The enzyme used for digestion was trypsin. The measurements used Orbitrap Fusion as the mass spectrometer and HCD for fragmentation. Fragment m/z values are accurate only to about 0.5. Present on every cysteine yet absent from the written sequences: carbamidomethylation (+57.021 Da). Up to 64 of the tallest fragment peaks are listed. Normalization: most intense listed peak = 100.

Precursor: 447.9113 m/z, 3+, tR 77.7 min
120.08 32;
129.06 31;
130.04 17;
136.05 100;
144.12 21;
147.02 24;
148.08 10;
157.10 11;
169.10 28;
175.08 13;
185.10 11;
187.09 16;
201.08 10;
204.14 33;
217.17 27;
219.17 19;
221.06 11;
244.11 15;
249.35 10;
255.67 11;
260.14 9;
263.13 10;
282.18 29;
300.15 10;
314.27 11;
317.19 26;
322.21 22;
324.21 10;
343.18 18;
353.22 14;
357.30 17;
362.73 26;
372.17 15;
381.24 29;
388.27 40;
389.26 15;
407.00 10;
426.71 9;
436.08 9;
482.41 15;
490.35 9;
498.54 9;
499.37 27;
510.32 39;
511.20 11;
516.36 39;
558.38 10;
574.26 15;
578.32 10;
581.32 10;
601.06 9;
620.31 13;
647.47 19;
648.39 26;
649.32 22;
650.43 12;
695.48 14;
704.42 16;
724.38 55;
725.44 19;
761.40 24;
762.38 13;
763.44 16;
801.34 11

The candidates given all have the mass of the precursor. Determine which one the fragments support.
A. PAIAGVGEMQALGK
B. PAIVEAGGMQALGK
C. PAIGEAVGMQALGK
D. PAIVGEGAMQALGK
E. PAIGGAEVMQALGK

Best fit: B

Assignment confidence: very strong, 99%
Assigned peaks:
129.06	y1-H2O
147.02	y1
169.10	b2
187.09	y2-NH3
204.14	y2
282.18	b3
300.15	y3-NH3
317.19	y3
381.24	b4 or y8 2+
388.27	y4
389.26	y4 13C
510.32	b5
511.20	b5 13C
516.36	y5
581.32	b6
620.31	b7-H2O
647.47	y6
704.42	y7
761.40	y8
762.38	y8 13C